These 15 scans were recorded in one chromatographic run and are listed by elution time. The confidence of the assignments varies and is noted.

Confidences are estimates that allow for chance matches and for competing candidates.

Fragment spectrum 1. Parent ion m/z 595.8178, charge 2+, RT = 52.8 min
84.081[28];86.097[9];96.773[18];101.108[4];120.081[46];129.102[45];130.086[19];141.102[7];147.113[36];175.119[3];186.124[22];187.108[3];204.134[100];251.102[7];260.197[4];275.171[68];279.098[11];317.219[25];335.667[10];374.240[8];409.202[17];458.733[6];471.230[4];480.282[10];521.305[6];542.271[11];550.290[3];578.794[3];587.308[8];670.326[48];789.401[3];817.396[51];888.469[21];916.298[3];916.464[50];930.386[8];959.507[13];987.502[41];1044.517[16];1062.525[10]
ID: [Carbamidomethyl]-RQEAQFVAGK, low; else RQE[Carbamidomethyl]AQFVAGK, very low
Localization is not certain.
Peak labels (top candidate): y1 (147.113), y2 (204.134), y3 (275.171), y4 (374.240), y5 (521.305), b3 (471.230), b4 (542.271), b5 (670.326), b5++ (335.667), b6 (817.396), b6++ (409.202), b7 (916.464), b7++ (458.733), b8 (987.502), b9 (1044.517), y1-H2O (129.102), y1-NH3 (130.086), y2-H2O (186.124), y2-NH3 (187.108), a6 (789.401), a7 (888.469), a8 (959.507), prec-NH3++ (587.308), Imm-K-NH3 (84.081), Imm-K (101.108), Imm-F (120.081)

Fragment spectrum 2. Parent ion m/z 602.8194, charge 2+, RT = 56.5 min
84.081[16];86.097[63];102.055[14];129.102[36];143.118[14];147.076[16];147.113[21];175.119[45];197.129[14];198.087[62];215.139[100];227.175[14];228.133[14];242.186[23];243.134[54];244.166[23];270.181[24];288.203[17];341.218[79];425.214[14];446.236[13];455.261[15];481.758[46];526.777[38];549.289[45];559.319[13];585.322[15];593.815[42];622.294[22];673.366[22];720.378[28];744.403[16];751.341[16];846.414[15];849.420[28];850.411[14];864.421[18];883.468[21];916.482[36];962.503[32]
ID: EILEAH[Carbamidomethyl]NPPK, moderate
Peak labels: y1 (147.113), y2 (244.166), y3 (341.218), y4 (455.261), y6 (720.378), y7 (849.420), y7++ (425.214), y8 (962.503), y8++ (481.758), b2 (243.134), b7 (864.421), y1-H2O (129.102), b7-H2O (846.414), a1 (102.055), a2 (215.139), prec-H2O++ (593.815), int. IL (227.175), Imm-K-NH3 (84.081), Imm-L/I (86.097)

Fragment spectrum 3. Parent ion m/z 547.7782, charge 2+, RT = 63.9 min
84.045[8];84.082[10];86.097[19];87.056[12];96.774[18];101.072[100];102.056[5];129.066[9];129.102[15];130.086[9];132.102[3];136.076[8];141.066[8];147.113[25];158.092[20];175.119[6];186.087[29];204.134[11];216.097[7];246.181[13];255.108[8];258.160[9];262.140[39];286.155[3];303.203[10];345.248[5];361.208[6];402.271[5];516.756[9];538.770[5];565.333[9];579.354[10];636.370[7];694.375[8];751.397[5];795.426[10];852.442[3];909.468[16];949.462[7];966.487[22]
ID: [Carbamidomethyl]-AGNTDAYVVK, high
Peak labels: y1 (147.113), y2 (246.181), y3 (345.248), y5 (579.354), y6 (694.375), y7 (795.426), y8 (909.468), y9 (966.487), b1 (129.066), b2 (186.087), y1-H2O (129.102), y1-NH3 (130.086), y9-NH3 (949.462), a1 (101.072), a2 (158.092), prec-H2O++ (538.770), int. NT (216.097), Imm-K-NH3 (84.082), Imm-N (87.056), Imm-Y (136.076)

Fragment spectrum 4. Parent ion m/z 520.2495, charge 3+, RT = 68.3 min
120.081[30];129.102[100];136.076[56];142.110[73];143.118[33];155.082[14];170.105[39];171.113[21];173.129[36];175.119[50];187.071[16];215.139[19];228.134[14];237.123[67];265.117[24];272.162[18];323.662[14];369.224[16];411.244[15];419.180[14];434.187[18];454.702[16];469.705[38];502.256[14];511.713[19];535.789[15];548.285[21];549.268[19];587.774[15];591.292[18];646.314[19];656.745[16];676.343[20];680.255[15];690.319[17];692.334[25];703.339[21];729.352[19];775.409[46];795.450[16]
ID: RAYAETYGPTTGDR isolated at M+1, high
Peak labels: y1 (175.119), y5 (549.268), y6 (646.314), y6++ (323.662), y7 (703.339), b5 (591.292), b6 (692.334), Imm-Y (136.076)

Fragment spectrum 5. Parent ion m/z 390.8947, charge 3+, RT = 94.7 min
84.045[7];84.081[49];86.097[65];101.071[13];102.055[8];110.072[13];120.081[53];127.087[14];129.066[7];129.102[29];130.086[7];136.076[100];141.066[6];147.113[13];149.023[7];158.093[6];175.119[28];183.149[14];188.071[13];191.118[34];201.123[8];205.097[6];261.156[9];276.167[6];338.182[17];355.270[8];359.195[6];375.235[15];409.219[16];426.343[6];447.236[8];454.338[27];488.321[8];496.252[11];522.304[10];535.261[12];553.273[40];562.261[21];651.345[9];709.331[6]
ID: KLLVYGSAYR isolated at M+1, very high
Peak labels: y1 (175.119), y2 (338.182), y3 (409.219), y4 (496.252), y5 (553.273), b3 (355.270), b4 (454.338), y1-NH3 (158.093), y5-H2O (535.261), a4 (426.343), Imm-K-NH3 (84.081), Imm-L/I (86.097), Imm-Y (136.076)

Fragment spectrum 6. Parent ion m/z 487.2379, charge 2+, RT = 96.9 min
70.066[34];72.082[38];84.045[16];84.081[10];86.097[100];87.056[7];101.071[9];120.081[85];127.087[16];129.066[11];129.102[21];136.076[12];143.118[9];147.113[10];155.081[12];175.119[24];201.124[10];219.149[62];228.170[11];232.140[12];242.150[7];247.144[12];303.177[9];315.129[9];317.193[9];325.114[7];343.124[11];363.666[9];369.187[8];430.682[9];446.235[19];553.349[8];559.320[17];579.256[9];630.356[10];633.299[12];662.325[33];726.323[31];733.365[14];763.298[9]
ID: FVFM[Oxidation]EQR isolated at M+1, high
Peak labels: y1 (175.119), y2 (303.177), y4 (579.256), y5 (726.323), y5++ (363.666), b2 (247.144), y5-CH4SO (662.325), a2 (219.149), Imm-V (72.082), Imm-E-H2O (84.045), Imm-Q (101.071), Imm-F (120.081)

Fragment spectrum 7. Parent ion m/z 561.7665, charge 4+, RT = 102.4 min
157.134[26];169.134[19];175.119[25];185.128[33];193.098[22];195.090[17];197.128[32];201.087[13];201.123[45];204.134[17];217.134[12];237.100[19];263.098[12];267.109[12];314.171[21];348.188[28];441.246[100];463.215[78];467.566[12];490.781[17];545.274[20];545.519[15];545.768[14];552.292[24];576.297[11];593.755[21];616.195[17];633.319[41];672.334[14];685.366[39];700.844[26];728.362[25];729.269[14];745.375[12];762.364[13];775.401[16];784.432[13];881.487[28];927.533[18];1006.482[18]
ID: none found

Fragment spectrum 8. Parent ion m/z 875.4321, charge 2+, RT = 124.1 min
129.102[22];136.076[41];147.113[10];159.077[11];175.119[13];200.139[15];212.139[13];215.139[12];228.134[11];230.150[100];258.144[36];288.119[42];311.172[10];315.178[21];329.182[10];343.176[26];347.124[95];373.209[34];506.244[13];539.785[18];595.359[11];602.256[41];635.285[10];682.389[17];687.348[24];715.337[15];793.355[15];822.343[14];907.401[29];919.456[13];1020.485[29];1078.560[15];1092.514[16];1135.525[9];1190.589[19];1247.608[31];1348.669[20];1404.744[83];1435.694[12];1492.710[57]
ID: no peptide assigned

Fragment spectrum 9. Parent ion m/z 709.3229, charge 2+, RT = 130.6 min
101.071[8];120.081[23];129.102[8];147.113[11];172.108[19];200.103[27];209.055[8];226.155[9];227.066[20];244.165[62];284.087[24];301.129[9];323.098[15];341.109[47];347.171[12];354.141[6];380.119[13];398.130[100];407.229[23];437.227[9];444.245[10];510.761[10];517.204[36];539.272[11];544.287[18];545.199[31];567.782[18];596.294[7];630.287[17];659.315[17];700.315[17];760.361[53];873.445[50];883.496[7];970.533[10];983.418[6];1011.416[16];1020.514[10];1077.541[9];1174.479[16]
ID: EN[Ammonia-loss]GGGFLTDHYPK, moderate
Peak labels: y1 (147.113), y2 (244.165), y3 (407.229), y4 (544.287), y5 (659.315), y6 (760.361), y7 (873.445), y7++ (437.227), y8 (1020.514), y8++ (510.761), y9 (1077.541), y9++ (539.272), y10++ (567.782), y11++ (596.294), b2 (227.066), b3 (284.087), b4 (341.109), b5 (398.130), b6 (545.199), b10 (1011.416), b11 (1174.479), y1-H2O (129.102), y2-H2O (226.155), b2-H2O (209.055), b4-H2O (323.098), b5-H2O (380.119), a6 (517.204), a10 (983.418), prec-H2O++ (700.315), int. HY (301.129), int. TDH (354.141), Imm-F (120.081)

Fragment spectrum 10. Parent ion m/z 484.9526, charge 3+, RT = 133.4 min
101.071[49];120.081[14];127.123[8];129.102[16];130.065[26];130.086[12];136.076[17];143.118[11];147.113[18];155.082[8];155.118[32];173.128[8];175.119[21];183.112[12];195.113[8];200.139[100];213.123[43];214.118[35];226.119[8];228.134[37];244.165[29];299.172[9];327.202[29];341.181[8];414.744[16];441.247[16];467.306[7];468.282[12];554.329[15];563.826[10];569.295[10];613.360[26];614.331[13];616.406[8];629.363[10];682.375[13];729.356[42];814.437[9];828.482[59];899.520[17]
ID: [Carbamidomethyl]-AVVNLAPDKDLLK, moderate
Peak labels: y1 (147.113), y5 (616.406), y7 (828.482), y7++ (414.744), y8 (899.520), y10++ (563.826), y11++ (613.360), b2 (228.134), b3 (327.202), b4 (441.247), b5 (554.329), y1-H2O (129.102), y1-NH3 (130.086), a1 (101.071), a2 (200.139), int. VN (214.118), int. NLA (299.172), int. PDK (341.181), int. PDKDL (569.295), int. PDKDLL (682.375)

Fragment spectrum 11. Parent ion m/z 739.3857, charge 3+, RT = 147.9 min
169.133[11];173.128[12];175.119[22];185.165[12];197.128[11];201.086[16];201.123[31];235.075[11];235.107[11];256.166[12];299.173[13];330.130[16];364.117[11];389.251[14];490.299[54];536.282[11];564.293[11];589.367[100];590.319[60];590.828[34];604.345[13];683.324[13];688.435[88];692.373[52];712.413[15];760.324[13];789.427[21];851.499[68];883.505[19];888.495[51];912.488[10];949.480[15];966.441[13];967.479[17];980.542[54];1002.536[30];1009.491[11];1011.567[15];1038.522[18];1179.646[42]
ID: VLLHNDPVNSMEYVVNTLR isolated at M+3, low; else VLLHNDPVNSMEYVVN[Deamidated]TLR isolated at M+2, very low
The extra dalton could be deamidation or an isotope peak.
Peak labels (top candidate): y1 (175.119), y3 (389.251), b6 (692.373), b7 (789.427), b8 (888.495), b9 (1002.536), b10-H2O++ (536.282), a2 (185.165)

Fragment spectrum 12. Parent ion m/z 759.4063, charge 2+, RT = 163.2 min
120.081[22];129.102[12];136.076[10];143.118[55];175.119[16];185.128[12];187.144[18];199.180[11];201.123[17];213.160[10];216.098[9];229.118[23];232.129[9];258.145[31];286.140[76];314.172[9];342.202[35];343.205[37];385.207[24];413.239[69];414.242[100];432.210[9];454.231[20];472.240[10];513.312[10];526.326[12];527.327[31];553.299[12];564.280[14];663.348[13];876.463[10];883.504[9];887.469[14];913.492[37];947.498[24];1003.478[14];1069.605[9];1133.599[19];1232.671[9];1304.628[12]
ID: [Carbamidomethyl]-LDVSVANVVAQAM[Oxidation]K, moderate; else LD[Carbamidomethyl]VSVANVVAQAM[Oxidation]K, very low
Localization is not certain.
Peak labels (top candidate): y5 (564.280), y6 (663.348), y8 (876.463), y9 (947.498), y11 (1133.599), y12 (1232.671), b2 (286.140), b3 (385.207), b4 (472.240), y1-H2O (129.102), y9-CH4SO (883.504), y11-CH4SO (1069.605), b4-H2O (454.231), b5-H2O (553.299), a1 (143.118), a2 (258.145)

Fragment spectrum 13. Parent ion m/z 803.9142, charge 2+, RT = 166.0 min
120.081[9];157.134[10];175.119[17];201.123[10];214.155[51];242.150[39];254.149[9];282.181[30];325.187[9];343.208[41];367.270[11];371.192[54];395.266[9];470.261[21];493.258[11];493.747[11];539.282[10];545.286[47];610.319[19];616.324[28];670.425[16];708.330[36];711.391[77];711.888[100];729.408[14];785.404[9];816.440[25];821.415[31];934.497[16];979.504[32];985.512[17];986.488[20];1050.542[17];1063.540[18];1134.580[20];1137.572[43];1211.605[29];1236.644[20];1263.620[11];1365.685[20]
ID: [Carbamidomethyl]-ALEVSAYSLAPLC[Carbamidomethyl]R, moderate
Peak labels: y1 (175.119), y4 (545.286), y5 (616.324), y6 (729.408), y7 (816.440), y8 (979.504), y9 (1050.542), y10 (1137.572), y11 (1236.644), y12 (1365.685), b2 (242.150), b3 (371.192), b4 (470.261), b5-H2O (539.282), b6-H2O (610.319), a2 (214.155), int. SL (201.123), int. LAP (282.181), int. LAPL (395.266)

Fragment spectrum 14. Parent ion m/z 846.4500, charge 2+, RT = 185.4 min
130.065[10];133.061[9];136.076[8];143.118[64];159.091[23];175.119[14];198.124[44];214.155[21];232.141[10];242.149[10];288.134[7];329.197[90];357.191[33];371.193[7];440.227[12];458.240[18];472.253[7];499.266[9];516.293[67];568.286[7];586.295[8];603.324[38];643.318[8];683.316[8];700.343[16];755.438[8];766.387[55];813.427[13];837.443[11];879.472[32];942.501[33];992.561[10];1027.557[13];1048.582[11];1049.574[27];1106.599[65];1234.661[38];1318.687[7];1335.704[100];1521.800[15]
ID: unassigned

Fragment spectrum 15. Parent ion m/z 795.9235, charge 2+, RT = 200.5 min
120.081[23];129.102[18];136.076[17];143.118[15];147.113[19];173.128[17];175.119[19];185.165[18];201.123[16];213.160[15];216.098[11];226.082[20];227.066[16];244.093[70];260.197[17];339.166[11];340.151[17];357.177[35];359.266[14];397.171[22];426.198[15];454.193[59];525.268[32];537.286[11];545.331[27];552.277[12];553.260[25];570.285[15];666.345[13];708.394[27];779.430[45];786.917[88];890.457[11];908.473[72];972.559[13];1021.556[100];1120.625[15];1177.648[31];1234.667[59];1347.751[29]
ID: unassigned

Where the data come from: enzyme=trypsin. Fragment spectra were generated by HCD and measured on Q Exactive.